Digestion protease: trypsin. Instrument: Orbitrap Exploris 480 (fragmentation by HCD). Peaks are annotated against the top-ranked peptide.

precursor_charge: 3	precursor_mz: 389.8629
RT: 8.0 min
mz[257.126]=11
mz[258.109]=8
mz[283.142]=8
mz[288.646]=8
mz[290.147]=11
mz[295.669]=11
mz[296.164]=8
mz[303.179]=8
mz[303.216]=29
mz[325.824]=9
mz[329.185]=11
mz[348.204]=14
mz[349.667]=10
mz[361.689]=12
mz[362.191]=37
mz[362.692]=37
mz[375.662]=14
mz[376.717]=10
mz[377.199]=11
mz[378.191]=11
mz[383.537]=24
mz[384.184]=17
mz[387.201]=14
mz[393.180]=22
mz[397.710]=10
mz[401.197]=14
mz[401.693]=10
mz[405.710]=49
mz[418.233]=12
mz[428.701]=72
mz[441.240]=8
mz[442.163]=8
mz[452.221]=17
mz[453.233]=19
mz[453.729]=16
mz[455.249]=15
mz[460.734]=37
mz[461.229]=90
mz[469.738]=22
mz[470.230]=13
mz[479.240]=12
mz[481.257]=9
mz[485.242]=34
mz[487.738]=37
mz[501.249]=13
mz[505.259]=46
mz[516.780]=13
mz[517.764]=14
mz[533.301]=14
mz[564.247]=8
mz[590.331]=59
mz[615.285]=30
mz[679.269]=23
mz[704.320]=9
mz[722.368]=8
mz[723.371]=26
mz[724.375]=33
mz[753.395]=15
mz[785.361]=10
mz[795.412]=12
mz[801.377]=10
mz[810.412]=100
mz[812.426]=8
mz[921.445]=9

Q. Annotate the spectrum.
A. 257.13 internal AQG, 295.67 y5²⁺, 303.22 y2, 377.20 y6²⁺, 384.18 prec-NH3³⁺, 405.71 y7²⁺, 460.73 y8-H2O²⁺, 461.23 y8-NH3²⁺, 469.74 y8²⁺, 505.26 y9²⁺, 533.30 y4, 590.33 y5, 753.40 y6, 810.41 y7, 921.45 y8-NH3

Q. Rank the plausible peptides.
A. SAAQGYGTEKR, 99%

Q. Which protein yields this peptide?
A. Serine protein kinase (BHS09_29135, A0AAE6G501), residues 104 to 114 (not unique: other genes encoding it, 1).